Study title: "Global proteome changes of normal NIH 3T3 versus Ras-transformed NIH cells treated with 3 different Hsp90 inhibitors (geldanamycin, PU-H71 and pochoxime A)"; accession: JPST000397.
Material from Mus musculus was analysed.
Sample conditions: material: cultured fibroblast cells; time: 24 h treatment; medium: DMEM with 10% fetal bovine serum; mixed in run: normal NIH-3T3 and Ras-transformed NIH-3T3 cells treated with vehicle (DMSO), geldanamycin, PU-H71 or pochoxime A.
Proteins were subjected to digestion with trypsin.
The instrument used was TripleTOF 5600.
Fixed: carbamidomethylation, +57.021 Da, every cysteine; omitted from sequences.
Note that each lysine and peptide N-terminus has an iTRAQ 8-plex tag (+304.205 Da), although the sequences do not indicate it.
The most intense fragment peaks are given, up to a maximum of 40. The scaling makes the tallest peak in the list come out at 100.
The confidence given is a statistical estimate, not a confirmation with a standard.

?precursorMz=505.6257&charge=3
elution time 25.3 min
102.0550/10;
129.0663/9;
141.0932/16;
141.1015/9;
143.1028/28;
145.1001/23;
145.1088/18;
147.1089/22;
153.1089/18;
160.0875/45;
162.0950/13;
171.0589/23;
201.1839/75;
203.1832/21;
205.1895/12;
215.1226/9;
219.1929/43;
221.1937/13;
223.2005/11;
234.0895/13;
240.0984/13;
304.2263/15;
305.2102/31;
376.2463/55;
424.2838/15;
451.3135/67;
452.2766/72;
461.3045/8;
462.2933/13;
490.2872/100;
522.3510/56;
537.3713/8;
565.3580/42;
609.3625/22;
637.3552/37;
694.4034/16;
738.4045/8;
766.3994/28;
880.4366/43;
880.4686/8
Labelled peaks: 451.31: y1, 522.35: y2, 376.25: b1, 490.29: b2, 637.36: b3, 766.40: b4, 880.44: b5, 462.29: a2, 609.36: a3, 738.40: a4, 102.06: immonium E, 305.21: tag ion
Call: ANFENLAK
Est. probability: 99%
Modifications: only the fixed ones | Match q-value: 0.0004 | Residues the ladder does not order: none